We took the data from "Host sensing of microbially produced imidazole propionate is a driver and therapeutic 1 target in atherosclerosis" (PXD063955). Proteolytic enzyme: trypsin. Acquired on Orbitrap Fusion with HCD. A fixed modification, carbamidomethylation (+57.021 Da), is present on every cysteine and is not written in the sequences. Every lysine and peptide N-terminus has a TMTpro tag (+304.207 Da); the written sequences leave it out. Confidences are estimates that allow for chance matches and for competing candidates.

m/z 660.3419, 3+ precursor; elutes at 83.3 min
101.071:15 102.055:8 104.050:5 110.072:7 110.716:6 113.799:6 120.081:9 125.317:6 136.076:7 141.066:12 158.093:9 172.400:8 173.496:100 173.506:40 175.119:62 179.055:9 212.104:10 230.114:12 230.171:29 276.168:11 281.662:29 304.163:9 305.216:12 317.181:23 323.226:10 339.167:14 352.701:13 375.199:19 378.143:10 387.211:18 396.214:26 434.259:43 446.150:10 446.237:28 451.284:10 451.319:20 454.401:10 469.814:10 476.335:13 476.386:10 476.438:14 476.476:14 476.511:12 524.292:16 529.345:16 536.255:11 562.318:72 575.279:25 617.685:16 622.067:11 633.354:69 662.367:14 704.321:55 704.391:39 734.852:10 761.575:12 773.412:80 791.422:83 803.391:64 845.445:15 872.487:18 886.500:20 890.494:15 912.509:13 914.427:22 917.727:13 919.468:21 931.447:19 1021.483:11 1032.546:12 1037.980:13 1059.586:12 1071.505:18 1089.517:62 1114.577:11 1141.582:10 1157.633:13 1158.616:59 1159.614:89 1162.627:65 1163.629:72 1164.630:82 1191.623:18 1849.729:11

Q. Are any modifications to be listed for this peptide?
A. Nope.

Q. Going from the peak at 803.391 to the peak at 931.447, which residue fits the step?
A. The spacing comes out at 128.056. That corresponds to glutamine (Q), residue mass 128.059.

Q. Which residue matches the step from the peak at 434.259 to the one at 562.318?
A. A difference of 128.059 is observed; it matches glutamine (Q), residue mass 128.059.

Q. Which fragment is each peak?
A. y1 +R 175.119, y2 +E 304.163, y3 +A 375.199, y4 +A 446.237, y5 +E 575.279, y6 +E 704.321, y7 +V 803.391, y8 +Q 931.447, y10 +GT 1089.517, b1 +E 434.259, b2 +Q 562.318, b3 +A 633.354, b4 +A 704.391, b5 +S 791.422, b6 +V 890.494, y1-NH3 158.093, y8-NH3 914.427, y10-H2O 1071.505, y10-H2O++ 536.255, b5-H2O 773.412, b6-H2O 872.487, b9-H2O 1158.616, int TQ-H2O 212.104, int TQ 230.114, imm(Q) 101.071, imm(E) 102.055, cleaved tag 305.216

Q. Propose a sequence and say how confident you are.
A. EQAASVGTQVEEAAER
Confidence: high, 90%

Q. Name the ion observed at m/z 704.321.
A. The peak at m/z 704.321 comes from y6, that is, the last 6 residues (EEAAER), charge 1+.